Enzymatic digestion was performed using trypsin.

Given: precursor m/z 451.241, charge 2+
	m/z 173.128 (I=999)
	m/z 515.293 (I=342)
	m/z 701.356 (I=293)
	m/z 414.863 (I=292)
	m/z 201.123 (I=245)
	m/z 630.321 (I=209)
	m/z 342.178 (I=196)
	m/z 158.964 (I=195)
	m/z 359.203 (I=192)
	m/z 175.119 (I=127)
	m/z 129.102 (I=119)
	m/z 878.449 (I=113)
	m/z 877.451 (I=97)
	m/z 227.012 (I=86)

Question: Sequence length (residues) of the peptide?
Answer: 9 residues.

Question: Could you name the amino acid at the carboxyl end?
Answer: Arginine, written R.

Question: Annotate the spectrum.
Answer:
y1 175.119
y3 359.203
y5 515.293
y6 630.321
y7 701.356
b2 201.123
y3-NH3 342.178
a2 173.128

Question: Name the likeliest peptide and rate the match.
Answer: SLADGVPSR - firm, 99%

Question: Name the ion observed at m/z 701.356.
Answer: mz=701.356; ion=y7; description=the last 7 residues (ADGVPSR), charge 1+

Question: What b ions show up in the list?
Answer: b2.

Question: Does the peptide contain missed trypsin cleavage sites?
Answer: Zero.